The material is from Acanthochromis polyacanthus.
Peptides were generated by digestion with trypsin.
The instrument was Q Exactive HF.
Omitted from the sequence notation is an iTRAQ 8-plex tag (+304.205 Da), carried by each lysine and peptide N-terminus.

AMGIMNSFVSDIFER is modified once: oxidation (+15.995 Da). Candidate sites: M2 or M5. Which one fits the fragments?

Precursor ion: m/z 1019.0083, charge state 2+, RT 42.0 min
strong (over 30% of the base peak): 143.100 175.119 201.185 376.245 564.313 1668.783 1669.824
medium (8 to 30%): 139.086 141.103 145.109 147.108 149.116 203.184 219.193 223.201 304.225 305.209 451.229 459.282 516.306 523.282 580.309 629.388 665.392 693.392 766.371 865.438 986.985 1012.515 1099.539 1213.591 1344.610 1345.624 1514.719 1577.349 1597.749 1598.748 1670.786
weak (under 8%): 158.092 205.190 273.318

Site assignment: M2 (AM[Oxidation]GIMNSFVSDIFER). The signal assigned to b_2 at 523.282, b_3 at 580.309 and y_11 at 1344.610 is compatible with M2 and not with M5.

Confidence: very high
Matched peaks:
- b_1, 376.245
- y_4, 564.313
- y_1, 175.119
- b_2-CH4SO, 459.282
- y_10, 1213.591
- y_11 M+1, 1345.624
- y_11, 1344.610
- b_3, 580.309
- b_4-CH4SO, 629.388
- b_2, 523.282
- y_13, 1514.719
- b_3-CH4SO, 516.306
- y_9, 1099.539
- y_3, 451.229
- a_4, 665.392
- y_6, 766.371
- b_4, 693.392
- y_8, 1012.515
- y_7, 865.438
- y_1-NH3, 158.092